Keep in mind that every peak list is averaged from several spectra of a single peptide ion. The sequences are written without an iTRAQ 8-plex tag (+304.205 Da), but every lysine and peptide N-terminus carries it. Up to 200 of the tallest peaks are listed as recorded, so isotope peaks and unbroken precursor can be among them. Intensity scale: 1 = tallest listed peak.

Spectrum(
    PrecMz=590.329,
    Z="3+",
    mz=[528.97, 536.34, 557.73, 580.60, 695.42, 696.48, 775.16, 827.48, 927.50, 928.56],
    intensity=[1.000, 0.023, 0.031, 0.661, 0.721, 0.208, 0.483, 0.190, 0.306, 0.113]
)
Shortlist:
- GFGFITFDEK - 90%
Molecular formula: C70[13C]14H125N17[15N]2O22
Calculated mass: 1767.9657 Da
Intensity explained: 81%
Protein: Glycine-rich RNA-binding protein RZ1A (RZ1A, Q9LIN3)
Taxon: Arabidopsis thaliana
Residues whose order the peaks leave open: G1-F4, I5-T6, E9-K10
Fragment assignments: y6^2 (528.97), y2 (580.60), y3 (695.42), y3 M+1 (696.48), b6 (927.50), b6 M+1 (928.56)

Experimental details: Sample organism: Arabidopsis thaliana. The experiment used CID for fragmentation. Fragment tolerance: 0.5 m/z.